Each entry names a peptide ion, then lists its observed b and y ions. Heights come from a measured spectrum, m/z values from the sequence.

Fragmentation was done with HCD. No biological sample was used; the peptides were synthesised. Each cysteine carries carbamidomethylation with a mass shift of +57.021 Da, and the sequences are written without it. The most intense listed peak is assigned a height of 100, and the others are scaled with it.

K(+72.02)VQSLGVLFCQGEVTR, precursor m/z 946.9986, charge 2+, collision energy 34
175.119, 100 <y1>; 300.192, 23 <b2>; 375.235, 19 <y3>; 428.250, 22 <b3>; 561.299, 12 <y5>

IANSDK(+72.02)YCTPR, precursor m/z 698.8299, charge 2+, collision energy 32
175.119, 100 <y1>; 185.128, 57 <b2>; 272.172, 56 <y2>; 299.171, 59 <b3>; 373.219, 42 <y3>
386.203, 3 <b4>; 501.230, 25 <b5>; 549.748, 2 <y8++>; 606.769, 9 <y9++>; 696.313, 5 <y5>
1011.456, 3 <y7>; 1024.440, 17 <b8>

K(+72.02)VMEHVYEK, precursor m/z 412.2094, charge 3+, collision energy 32
147.113, 100 <y1>; 276.155, 29 <y2>; 300.192, 30 <b2>; 338.177, 28 <y5++>; 349.171, 23 <b5++>
398.705, 11 <b6++>; 402.698, 15 <y6++>; 431.232, 6 <b3>; 439.219, 39 <y3>; 468.218, 71 <y7++>
480.236, 6 <b7++>; 517.752, 15 <y8++>; 538.287, 38 <y4>; 560.275, 9 <b4>; 675.346, 30 <y5>
697.334, 25 <b5>; 796.402, 22 <b6>; 804.389, 21 <y6>; 935.429, 9 <y7>; 959.466, 3 <b7>

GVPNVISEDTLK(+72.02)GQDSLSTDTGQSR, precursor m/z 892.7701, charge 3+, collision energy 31
175.119, 24 <y1>; 254.150, 2 <b3>; 262.151, 26 <y2>; 368.193, 14 <b4>; 390.210, 9 <y3>
426.196, 4 <y8++>; 447.231, 22 <y4>; 467.261, 18 <b5>; 482.738, 7 <y9++>; 548.279, 37 <y5>
580.345, 10 <b6>; 663.306, 28 <y6>; 663.351, 2 <b12++>; 667.377, 2 <b7>; 764.353, 25 <y7>
776.366, 6 <y14++>; 796.420, 6 <b8>; 851.385, 100 <y8>; 913.463, 3 <b17++>; 964.469, 34 <y9>
1005.467, 1 <y18++>; 1051.501, 17 <y10>; 1105.525, 2 <y20++>; 1125.579, 20 <b11>; 1155.059, 2 <y21++>
1166.528, 22 <y11>; 1294.587, 7 <y12>; 1325.695, 2 <b12>; 1351.608, 39 <y13>; 1551.724, 3 <y14>

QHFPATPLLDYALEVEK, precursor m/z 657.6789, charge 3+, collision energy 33
147.113, 31 <y1>; 255.627, 2 <b4++>; 266.125, 37 <b2>; 276.155, 23 <y2>; 291.145, 2 <b5++>
341.669, 6 <b6++>; 375.224, 37 <y3>; 390.195, 21 <b7++>; 413.193, 80 <b3>; 426.229, 1 <y7++>
446.737, 5 <b8++>; 503.279, 2 <b9++>; 504.266, 31 <y4>; 510.246, 4 <b4>; 560.793, 6 <b10++>
581.283, 15 <b5>; 617.350, 41 <y5>; 642.325, 3 <b11++>; 645.353, 7 <y11++>; 682.331, 62 <b6>
688.388, 58 <y6>; 734.385, 2 <b13++>; 848.441, 4 <b15++>; 851.451, 64 <y7>; 853.456, 8 <y15++>
892.468, 31 <b8>; 966.478, 100 <y8>; 1005.552, 4 <b9>; 1079.562, 69 <y9>; 1120.579, 11 <b10>
1192.646, 16 <y10>; 1289.699, 8 <y11>